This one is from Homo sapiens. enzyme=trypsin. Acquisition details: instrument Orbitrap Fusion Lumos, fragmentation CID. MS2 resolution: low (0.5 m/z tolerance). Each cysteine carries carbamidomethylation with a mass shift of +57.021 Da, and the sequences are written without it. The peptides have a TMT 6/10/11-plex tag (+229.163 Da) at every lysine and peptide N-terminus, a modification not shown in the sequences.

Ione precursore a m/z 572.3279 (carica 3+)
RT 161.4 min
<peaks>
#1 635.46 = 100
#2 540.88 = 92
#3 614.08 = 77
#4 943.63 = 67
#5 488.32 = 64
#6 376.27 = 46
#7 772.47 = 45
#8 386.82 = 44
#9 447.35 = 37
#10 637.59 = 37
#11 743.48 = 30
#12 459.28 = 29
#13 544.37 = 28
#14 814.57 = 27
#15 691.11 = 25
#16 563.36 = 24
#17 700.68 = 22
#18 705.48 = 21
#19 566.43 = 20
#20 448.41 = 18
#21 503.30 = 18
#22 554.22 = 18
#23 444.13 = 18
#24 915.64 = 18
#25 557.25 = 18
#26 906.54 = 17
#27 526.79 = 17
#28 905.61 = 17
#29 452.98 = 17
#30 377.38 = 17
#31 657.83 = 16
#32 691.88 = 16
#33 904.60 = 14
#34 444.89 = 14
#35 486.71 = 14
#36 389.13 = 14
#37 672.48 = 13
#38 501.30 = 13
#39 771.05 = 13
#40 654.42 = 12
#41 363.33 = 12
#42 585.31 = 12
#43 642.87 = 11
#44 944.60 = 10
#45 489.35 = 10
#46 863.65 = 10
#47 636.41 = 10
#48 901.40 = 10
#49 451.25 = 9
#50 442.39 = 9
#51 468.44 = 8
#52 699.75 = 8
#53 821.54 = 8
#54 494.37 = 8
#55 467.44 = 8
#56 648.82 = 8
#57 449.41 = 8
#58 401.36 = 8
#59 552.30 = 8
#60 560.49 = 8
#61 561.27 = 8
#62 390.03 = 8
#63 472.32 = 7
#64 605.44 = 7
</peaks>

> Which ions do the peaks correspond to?
401.36: y3; 488.32: y4; 635.46: y5; 772.47: y6; 386.82: y6++; 451.25: y7++; 486.71: y8++; 472.32: b2; 672.48: b4; 743.48: b5; 814.57: b6; 943.63: b7; 540.88: b8++; 657.83: b10++; 771.05: b12++; 654.42: b4-H2O; 605.44: b9-H2O++; 648.82: b10-H2O++; 489.35: y4 isotope; 636.41: y5 isotope; 944.60: b7 isotope

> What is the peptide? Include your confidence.
1) EILSAAEHFSIIR [0.99]

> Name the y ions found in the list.
y3, y4, y5, y6, y7 and y8.